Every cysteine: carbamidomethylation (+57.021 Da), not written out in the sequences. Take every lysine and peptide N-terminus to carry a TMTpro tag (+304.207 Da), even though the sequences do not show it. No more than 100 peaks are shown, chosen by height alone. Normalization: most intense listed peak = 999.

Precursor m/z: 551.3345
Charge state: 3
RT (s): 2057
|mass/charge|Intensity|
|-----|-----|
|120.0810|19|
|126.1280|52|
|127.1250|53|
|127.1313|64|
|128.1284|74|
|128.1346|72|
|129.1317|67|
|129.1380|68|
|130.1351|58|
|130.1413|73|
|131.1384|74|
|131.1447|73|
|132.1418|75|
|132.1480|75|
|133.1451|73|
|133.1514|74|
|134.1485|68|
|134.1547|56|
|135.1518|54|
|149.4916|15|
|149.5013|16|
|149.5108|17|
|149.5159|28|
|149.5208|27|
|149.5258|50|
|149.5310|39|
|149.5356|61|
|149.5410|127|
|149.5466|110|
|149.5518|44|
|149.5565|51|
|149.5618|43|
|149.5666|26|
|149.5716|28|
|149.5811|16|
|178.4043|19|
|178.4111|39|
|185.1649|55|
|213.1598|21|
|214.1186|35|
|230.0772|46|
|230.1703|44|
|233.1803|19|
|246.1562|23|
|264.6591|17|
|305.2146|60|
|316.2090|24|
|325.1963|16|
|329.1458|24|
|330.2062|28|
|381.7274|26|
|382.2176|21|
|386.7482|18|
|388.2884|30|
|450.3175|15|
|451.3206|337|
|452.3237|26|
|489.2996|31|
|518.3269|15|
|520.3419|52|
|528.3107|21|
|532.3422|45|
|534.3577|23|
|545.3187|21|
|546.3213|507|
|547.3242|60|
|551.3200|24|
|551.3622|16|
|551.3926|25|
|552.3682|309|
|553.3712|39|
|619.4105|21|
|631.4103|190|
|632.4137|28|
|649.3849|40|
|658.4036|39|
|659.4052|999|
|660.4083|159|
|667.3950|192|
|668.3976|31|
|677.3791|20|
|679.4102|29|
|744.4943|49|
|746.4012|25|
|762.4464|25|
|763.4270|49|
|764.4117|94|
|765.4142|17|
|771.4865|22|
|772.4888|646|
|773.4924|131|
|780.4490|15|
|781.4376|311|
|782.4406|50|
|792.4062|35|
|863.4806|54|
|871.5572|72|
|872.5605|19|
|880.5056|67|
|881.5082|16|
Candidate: PSGILVNDTK, probability 0.99
PTMs: only the fixed ones
Formula: C61[13C]14H128N14[15N]4O22
Calculated monoisotopic mass: 1650.9802 Da
Bond coverage: 7 of 9
Taxon: Homo sapiens
Order taken from the database: P1-S2, D8-T9
Explained peaks: 126.1280 tag reporter | 127.1250 tag reporter | 127.1313 tag reporter | 128.1284 tag reporter | 128.1346 tag reporter | 129.1317 tag reporter | 129.1380 tag reporter | 130.1351 tag reporter | 130.1413 tag reporter | 131.1384 tag reporter | 131.1447 tag reporter | 132.1418 tag reporter | 132.1480 tag reporter | 133.1451 tag reporter | 133.1514 tag reporter | 134.1485 tag reporter | 134.1547 tag reporter | 135.1518 tag reporter | 185.1649 int(LV-CO) | 213.1598 int(LV) | 214.1186 int(VN) | 230.0772 int(ND) | 305.2146 intact tag | 325.1963 y3-H2O++ | 329.1458 int(VND) | 382.2176 y4-H2O++ | 451.3206 y1 | 452.3237 y1 13C | 489.2996 b2 | 518.3269 a3 | 528.3107 b3-H2O | 534.3577 y2-H2O | 546.3213 b3 | 547.3242 b3 13C | 631.4103 a4 | 632.4137 a4 13C | 649.3849 y3-H2O | 659.4052 b4 | 660.4083 b4 13C | 667.3950 y3 | 668.3976 y3 13C | 744.4943 a5 | 763.4270 y4-H2O | 764.4117 y4-NH3 | 765.4142 y4-NH3 13C | 772.4888 b5 | 773.4924 b5 13C | 781.4376 y4 | 782.4406 y4 13C | 863.4806 y5-NH3 | 871.5572 b6 | 872.5605 b6 13C | 880.5056 y5 | 881.5082 y5 13C

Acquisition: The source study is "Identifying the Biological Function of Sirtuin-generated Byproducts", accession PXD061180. The biological source of the sample is Homo sapiens. Experimental condition: strain: HCT116; material: cell lysate; extract: soluble fraction after 48-58 °C heat gradient; multiplexed treatments: water control, O-acetyl-ADP-ribose, ADP-ribose, nicotinamide, NAD, AMP (1 mM each). The peptides come from proteins digested with trypsin. Acquired on Orbitrap Fusion Lumos with HCD.